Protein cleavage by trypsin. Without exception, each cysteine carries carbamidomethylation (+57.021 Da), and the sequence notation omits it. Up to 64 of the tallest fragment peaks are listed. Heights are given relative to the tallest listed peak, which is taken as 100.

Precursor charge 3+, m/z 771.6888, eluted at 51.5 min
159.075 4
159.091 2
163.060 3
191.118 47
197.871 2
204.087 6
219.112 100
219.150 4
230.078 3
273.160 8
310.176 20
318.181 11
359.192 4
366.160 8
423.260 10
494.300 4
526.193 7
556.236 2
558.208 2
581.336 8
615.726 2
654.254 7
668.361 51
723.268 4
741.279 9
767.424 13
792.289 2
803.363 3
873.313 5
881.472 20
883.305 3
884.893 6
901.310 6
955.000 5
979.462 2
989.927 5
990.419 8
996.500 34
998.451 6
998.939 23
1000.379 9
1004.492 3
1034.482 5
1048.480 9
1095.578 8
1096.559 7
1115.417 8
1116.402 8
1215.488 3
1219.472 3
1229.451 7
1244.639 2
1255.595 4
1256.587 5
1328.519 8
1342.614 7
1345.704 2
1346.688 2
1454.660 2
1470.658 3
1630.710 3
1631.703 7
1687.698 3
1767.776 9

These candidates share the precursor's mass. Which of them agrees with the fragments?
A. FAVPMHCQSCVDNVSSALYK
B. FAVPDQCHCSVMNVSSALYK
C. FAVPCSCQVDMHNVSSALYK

Result: A, FAVPMHCQSCVDNVSSALYK.

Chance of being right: 99%
Interpreted peaks:
  310.18 y(2)
  423.26 y(3)
  494.30 y(4)
  581.34 y(5)
  668.36 y(6)
  767.42 y(7)
  881.47 y(8)
  996.50 y(9)
  1095.58 y(10)
  1255.60 y(11)
  1342.61 y(12)
  1630.71 y(14)
  1767.78 y(15)
  998.45 y(17)++
  219.11 b(2)
  318.18 b(3)
  979.46 y(9)-NH3
  989.93 y(17)-NH3++
  191.12 a(2)
  159.08 SA internal
  230.08 DN internal
  359.19 SSAL internal
  366.16 PMH internal
  526.19 PMHC internal
  741.28 PMHCQS internal